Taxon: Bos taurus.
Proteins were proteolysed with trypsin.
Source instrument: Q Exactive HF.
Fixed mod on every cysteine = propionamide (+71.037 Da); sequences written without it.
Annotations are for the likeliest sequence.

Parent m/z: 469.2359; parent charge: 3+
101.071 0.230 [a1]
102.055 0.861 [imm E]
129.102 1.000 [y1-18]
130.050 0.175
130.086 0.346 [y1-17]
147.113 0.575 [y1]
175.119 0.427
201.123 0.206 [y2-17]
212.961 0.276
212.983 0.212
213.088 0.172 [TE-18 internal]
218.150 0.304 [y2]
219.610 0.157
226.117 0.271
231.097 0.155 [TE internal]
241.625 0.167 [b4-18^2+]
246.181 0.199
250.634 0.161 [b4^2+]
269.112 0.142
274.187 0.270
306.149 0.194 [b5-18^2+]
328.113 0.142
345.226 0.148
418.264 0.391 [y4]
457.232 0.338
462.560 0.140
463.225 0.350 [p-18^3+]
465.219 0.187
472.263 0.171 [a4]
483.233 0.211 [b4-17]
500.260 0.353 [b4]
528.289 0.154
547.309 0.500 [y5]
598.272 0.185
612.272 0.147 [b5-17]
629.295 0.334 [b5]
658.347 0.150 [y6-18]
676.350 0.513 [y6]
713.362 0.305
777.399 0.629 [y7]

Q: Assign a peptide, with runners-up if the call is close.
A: QRNTETEESLAK
P(correct): 0.99
Competing matches: none found

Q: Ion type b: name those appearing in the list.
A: b4 and b5.

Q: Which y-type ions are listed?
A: y1, y2, y4, y5, y6 and y7.